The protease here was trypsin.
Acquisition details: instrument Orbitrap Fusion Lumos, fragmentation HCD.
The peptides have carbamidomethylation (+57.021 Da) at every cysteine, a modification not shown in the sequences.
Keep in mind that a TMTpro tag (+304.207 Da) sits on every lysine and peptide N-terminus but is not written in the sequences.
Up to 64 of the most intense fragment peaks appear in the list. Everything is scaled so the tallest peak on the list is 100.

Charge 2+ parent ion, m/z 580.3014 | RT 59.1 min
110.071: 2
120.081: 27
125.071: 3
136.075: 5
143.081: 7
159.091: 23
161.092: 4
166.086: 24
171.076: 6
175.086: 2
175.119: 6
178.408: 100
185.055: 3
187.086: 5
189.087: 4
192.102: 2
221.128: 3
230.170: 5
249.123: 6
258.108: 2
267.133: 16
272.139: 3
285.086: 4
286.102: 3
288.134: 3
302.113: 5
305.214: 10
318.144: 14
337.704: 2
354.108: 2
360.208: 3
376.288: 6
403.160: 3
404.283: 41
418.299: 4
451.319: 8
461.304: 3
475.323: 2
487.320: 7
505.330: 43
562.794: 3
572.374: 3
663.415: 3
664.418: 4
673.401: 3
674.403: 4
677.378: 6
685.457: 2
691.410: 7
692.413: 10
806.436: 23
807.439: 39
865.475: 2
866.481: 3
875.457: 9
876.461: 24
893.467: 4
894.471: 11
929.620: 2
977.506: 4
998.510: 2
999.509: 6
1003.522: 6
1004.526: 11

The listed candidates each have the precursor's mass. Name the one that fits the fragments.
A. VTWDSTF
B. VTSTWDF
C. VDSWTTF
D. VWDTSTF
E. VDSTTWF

Selected: A, VTWDSTF. Matches (b and y ions) = 7 for A, 3 for B, 4 for C, 5 for D and 2 for E.

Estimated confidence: 99%
Identified fragments: 120.081 = imm(F), 159.091 = imm(W), 166.086 = y1, 249.123 = y2-H2O, 267.133 = y2, 305.214 = cleaved tag, 376.288 = a1, 403.160 = internal TWD, 404.283 = b1, 487.320 = b2-H2O, 505.330 = b2, 663.415 = a3, 673.401 = b3-H2O, 691.410 = b3, 806.436 = b4, 865.475 = a5, 875.457 = b5-H2O, 893.467 = b5